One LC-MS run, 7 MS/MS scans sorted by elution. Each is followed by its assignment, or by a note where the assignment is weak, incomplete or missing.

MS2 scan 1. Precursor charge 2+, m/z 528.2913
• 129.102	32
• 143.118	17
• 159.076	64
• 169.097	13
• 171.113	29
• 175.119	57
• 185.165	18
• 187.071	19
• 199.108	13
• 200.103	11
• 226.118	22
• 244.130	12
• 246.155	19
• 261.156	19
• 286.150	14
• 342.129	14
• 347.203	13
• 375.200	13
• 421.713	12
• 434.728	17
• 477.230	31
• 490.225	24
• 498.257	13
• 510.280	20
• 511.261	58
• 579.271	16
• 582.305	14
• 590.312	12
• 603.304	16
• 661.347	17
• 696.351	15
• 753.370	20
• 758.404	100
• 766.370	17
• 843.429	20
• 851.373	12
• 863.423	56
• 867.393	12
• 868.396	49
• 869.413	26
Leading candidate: LVEAQTPAAR (prob. 25%); else GARGAAPSRGR (prob. 5%)
Labelled peaks under the best match:
mz,ion
175.119,y1
246.155,y2
843.429,y8
498.257,y5-NH3
185.165,a2
Another precursor seems to contribute: VAQPAITDNK, 2+, precursor 528.79. Ions: b2 171.113, y2 261.156, y4 477.230, y5 590.312, y6 661.347, y7 758.404

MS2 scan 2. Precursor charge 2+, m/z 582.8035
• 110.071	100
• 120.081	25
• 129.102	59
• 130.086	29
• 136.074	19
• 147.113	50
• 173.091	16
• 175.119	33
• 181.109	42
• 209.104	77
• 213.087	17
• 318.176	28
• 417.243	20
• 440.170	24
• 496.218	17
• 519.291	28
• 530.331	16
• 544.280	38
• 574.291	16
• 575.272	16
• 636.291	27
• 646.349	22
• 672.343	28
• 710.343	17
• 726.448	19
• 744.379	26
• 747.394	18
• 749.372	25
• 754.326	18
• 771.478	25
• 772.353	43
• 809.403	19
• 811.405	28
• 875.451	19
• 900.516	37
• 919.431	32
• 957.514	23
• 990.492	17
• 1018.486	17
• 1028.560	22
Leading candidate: not identified
Several fragments fit a peptide of similar m/z: HAAC(cam)PVLVGNK, 2+, precursor 583.31. Ions: y1 147.113, b2 209.104, y3 318.176, y4 417.243, b4 440.170, y5 530.331, b6 636.291, y7 726.448, b7 749.372, y9 957.514, y10 1028.560

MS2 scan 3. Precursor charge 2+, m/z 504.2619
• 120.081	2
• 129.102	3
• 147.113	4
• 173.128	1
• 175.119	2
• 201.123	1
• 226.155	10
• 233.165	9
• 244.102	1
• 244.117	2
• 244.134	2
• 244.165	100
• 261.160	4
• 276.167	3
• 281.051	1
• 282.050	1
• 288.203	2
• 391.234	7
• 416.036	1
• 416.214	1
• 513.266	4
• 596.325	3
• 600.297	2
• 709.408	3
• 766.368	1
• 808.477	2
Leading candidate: LQEYNVGGK (prob. 55%)
Labelled peaks:
mz,ion
147.113,y1
261.160,y3
766.368,y7
129.102,y1-H2O

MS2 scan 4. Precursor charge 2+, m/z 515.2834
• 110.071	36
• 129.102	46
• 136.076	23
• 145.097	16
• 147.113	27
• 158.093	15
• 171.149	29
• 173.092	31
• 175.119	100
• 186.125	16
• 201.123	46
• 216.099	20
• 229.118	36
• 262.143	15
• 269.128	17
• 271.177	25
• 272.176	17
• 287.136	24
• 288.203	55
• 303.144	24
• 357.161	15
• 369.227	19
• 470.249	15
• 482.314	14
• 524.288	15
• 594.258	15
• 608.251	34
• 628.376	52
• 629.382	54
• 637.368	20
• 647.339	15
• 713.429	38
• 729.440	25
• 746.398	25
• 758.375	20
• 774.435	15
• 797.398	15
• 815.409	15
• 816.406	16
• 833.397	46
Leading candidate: unassigned

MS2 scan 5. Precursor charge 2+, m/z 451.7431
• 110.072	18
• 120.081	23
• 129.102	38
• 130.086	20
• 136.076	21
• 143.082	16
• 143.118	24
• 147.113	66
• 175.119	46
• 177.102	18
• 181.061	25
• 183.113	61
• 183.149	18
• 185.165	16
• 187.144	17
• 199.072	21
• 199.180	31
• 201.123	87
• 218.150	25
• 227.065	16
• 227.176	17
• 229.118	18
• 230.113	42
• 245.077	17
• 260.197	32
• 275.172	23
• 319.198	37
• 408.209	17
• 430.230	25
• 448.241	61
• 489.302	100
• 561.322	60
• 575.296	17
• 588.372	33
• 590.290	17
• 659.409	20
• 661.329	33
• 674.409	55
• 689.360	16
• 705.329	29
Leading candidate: AAVAWEAGK (prob. 80%)
Labelled peaks:
mz,ion
147.113,y1
275.172,y3
590.290,y5
661.329,y6
143.082,b2
129.102,y1-H2O
130.086,y1-NH3

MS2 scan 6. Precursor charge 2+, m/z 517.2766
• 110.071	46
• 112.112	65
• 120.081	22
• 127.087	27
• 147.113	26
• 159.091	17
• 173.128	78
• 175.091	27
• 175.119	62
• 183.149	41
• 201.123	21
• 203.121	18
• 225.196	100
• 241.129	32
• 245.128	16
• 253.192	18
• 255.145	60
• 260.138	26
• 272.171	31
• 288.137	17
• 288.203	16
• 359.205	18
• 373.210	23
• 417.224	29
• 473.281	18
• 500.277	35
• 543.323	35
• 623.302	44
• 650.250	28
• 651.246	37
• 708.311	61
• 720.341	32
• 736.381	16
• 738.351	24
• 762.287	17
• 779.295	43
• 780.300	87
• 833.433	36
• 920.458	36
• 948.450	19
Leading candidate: SLPIYSPEK (prob. 70%)
Labelled peaks:
mz,ion
147.113,y1
373.210,y3
623.302,y5
736.381,y6
833.433,y7
417.224,y7 2+
201.123,b2
173.128,a2

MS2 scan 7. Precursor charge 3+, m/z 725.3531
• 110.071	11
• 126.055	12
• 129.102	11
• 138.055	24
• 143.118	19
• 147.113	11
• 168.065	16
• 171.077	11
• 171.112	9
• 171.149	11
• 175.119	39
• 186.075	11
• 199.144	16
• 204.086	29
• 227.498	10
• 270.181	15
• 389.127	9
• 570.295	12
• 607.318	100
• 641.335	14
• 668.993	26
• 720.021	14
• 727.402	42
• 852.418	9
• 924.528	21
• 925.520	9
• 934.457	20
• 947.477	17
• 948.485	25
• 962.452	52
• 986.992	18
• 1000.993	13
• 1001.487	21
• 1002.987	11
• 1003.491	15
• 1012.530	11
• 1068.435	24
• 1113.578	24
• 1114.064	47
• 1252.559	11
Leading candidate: no reliable match

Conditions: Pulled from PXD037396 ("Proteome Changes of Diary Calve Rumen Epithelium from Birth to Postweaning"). The material is from Bos taurus. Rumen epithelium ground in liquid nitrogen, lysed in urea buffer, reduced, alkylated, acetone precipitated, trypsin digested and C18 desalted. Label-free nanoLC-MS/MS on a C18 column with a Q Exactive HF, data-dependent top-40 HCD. Experimental condition: strain: Holstein; material: rumen epithelium. Peptides were generated by digestion with trypsin. These are HCD spectra acquired on Q Exactive HF.